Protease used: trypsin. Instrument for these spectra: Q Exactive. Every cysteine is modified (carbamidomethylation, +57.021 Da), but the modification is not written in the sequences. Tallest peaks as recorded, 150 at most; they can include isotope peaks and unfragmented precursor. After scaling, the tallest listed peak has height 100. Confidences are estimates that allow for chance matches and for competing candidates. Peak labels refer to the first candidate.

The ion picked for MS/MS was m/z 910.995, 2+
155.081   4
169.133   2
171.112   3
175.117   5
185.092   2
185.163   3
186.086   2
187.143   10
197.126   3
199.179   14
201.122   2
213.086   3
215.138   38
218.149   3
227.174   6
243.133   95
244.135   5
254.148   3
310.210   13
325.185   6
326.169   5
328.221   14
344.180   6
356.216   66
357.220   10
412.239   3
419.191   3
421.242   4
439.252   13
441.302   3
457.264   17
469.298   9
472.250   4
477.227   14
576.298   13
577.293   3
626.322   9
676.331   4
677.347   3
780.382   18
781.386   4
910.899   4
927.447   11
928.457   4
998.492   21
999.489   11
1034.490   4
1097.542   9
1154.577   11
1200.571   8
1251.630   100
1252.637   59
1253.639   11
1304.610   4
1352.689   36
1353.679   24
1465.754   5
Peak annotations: 218.149 (y2) | 477.227 (y5) | 576.298 (y6) | 780.382 (y8) | 927.447 (y9) | 998.492 (y10) | 1097.542 (y11) | 1154.577 (y12) | 1251.630 (y13) | 626.322 (y13++) | 1352.689 (y14) | 1465.754 (y15) | 243.133 (b2) | 356.216 (b3) | 469.298 (b4) | 201.122 (y2-NH3) | 215.138 (a2) | 328.221 (a3) | 441.302 (a4) | 155.081 (internal PG) | 171.112 (internal VA) | 199.179 (internal LI-CO) | 227.174 (internal LI) | 254.148 (internal PGV) | 325.185 (internal PGVA) | 457.264 (internal ELIT) | 472.250 (internal PGVAF) | 244.135 (b2 isotope) | 357.220 (b3 isotope) | 781.386 (y8 isotope) | 928.457 (y9 isotope) | 999.489 (y10 isotope) | 1252.637 (y13 isotope) | 1253.639 (y13 2nd isotope)
First choice: IELITPGVAFGFVGSDAK
Chance of being right: 0.99
Modified residues: none; Formula: C85H133N19O25; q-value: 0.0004